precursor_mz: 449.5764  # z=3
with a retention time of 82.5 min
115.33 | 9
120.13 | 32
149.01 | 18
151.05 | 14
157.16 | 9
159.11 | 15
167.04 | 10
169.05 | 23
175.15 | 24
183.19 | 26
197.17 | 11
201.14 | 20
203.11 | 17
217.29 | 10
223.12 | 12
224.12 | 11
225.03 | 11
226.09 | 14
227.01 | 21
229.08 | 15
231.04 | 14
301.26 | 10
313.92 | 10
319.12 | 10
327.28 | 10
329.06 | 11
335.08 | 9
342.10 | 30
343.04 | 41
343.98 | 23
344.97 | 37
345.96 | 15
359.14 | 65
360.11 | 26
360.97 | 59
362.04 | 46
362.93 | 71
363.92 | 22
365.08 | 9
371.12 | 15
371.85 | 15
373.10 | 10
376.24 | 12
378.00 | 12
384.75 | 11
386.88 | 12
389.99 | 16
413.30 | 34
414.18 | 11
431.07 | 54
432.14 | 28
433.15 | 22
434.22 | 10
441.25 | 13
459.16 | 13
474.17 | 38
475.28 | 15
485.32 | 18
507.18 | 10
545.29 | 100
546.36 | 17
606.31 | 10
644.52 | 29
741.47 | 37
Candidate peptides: {"EVMVFPVADALR": 0.99}
Elemental formula: C61H99N15O17S
Theoretical neutral mass: 1345.7064 Da
Species: Methylorubrum extorquens
Precursor neutral mass: 1345.707 Da
Assigned peaks: imm. F 120.13, y1 175.15, a2 201.14, b2 229.08, b3-H2O or y3-NH3 342.10, y3 359.14, y7++ 371.12, b4-H2O 441.25, b4 459.16, y4 474.17, y4 M+1 475.28, y5 545.29, y5 M+1 546.36, b5 606.31, y7 741.47

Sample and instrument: The biological material was derived from Methylorubrum extorquens PA1. Sample conditions: strain: PA1; material: bacterial cells; setting: in planta (Arabidopsis thaliana phyllosphere). Protease for the digest: trypsin. Spectra from Orbitrap Fusion, fragmentation method HCD. Fragments were measured at unit resolution, so match them within 0.5 m/z.